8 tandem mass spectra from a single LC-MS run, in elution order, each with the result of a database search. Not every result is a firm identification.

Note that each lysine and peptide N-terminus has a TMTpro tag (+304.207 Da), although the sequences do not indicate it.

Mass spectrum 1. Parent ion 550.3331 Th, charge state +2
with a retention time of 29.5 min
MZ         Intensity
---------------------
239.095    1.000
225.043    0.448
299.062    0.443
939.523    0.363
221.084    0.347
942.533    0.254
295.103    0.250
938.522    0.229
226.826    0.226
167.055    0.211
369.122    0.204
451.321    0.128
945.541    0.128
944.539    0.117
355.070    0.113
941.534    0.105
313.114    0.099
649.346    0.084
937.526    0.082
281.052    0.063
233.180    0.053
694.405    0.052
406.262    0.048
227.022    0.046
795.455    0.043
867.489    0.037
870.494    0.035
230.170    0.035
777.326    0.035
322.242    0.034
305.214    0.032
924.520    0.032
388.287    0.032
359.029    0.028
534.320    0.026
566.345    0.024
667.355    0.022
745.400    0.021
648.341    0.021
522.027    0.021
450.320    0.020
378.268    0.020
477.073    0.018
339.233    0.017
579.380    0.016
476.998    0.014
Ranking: none found

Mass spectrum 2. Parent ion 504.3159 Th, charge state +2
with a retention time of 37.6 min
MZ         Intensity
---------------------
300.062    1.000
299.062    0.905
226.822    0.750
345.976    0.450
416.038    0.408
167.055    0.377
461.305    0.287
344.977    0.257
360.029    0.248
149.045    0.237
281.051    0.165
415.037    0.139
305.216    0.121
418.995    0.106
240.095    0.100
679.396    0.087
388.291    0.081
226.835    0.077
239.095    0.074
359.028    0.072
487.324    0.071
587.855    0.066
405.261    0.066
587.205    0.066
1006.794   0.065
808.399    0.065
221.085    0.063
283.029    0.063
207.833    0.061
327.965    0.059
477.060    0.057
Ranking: not identified

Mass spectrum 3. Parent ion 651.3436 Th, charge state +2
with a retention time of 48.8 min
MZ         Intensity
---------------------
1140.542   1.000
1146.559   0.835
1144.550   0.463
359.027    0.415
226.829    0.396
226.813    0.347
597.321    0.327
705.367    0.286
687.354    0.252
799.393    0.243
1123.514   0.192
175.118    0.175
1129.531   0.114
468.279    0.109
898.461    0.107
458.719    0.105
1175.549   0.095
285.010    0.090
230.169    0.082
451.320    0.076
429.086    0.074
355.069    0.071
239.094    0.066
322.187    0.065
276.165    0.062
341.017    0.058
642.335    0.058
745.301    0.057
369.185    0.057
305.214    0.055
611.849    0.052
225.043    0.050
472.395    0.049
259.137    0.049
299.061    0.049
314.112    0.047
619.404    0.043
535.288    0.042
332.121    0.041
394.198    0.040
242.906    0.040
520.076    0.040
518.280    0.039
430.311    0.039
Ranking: no reliable match

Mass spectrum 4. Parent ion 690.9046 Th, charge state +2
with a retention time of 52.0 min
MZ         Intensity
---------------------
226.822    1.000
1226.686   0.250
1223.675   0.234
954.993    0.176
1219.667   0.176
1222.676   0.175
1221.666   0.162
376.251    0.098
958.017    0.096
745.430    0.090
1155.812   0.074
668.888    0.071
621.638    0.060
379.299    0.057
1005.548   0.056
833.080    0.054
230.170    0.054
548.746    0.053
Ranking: no reliable match

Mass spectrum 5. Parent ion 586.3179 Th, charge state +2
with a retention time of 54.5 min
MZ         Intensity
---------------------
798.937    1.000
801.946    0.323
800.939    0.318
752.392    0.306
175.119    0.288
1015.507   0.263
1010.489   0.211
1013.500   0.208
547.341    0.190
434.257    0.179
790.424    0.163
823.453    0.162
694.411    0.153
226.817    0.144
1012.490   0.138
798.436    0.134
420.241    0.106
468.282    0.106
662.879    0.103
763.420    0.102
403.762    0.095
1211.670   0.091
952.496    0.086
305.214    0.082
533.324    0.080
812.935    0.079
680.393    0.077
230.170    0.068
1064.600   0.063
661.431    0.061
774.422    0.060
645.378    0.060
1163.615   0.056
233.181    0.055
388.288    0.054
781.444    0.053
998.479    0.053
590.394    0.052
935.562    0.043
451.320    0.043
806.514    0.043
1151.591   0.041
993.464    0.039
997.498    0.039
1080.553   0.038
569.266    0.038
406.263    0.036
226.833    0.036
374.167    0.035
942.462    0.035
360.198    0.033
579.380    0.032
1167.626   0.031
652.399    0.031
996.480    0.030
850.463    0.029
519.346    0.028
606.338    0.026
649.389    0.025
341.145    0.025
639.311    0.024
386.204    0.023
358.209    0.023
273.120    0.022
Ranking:
- DIFTSER, leaning
Fragment annotation: 175.12 y1 | 305.21 whole tag | 374.17 y3-17 | 420.24 b1 | 533.32 b2 | 639.31 y5 | 652.40 a3 | 680.39 b3 | 752.39 y6 | 781.44 b4 | 850.46 b5-18

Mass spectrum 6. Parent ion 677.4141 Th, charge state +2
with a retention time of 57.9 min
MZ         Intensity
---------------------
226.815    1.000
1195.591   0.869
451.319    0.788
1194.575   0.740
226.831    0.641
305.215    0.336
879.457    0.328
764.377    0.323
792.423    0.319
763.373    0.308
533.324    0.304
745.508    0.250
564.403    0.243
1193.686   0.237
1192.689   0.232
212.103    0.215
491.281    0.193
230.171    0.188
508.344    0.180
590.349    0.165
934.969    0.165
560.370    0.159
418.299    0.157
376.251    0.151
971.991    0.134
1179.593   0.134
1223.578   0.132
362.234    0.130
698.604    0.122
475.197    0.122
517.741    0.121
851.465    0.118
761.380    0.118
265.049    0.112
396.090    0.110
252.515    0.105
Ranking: no peptide assigned

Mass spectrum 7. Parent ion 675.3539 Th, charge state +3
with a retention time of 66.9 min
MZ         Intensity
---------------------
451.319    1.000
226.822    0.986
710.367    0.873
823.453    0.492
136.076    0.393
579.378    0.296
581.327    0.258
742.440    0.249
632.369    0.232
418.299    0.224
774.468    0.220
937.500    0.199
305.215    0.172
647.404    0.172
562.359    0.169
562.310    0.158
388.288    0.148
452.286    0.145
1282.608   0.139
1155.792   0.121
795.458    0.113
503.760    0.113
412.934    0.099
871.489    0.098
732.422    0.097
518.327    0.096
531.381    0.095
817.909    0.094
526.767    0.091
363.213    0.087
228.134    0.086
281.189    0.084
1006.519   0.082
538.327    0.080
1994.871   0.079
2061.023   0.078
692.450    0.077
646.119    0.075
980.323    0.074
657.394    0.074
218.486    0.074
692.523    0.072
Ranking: none found

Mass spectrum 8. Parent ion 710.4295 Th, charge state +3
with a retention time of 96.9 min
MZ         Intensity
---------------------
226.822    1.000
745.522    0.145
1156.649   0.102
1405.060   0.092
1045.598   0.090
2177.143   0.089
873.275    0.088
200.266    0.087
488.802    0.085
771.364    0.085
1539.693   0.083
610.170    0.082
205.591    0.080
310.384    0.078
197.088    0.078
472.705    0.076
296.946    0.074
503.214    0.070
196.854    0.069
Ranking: none found

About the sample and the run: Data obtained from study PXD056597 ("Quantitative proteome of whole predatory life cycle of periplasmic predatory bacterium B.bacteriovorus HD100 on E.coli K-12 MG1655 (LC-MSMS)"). Organism of origin: Bdellovibrio bacteriovorus HD100. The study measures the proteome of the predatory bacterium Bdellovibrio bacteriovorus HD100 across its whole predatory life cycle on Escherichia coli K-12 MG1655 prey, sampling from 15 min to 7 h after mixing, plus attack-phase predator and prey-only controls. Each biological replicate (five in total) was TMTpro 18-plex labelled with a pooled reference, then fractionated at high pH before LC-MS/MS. Conditions of this sample: strain: HD100 and K-12 MG1655; material: cell pellet; genotype: wild type; medium: Ca/HEPES buffer. The proteins had been digested by trypsin. Analysis was carried out on Orbitrap Fusion Lumos.